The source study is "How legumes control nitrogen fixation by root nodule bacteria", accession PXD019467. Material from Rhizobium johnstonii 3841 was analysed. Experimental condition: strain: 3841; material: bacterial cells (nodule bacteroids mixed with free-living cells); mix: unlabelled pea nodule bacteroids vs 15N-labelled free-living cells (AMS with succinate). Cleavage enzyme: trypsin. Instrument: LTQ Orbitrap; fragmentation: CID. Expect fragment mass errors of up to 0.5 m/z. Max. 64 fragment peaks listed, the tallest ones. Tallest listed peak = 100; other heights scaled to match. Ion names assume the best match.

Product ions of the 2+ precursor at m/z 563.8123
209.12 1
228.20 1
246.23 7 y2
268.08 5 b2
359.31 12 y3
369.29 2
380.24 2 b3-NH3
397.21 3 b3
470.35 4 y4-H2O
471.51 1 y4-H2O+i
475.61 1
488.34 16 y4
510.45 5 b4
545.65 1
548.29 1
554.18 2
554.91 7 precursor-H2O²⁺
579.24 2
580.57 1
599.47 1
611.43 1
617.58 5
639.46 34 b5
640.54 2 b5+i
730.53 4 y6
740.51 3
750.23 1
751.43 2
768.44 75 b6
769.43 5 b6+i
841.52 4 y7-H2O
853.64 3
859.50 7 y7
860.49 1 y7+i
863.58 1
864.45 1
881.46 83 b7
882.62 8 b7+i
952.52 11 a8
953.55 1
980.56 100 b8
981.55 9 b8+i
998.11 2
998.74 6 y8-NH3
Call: [Gln->pyro-Glu]-QREIEELVK [99%]
PTMs: cyclisation to pyroglutamate on the N-terminus
Elemental formula: C49H83N13O17
Mass error: +6.3 ppm
Share of listed intensity explained: 92%
Bonds covered: 7 of 8
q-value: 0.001
Taxon: Rhizobium johnstonii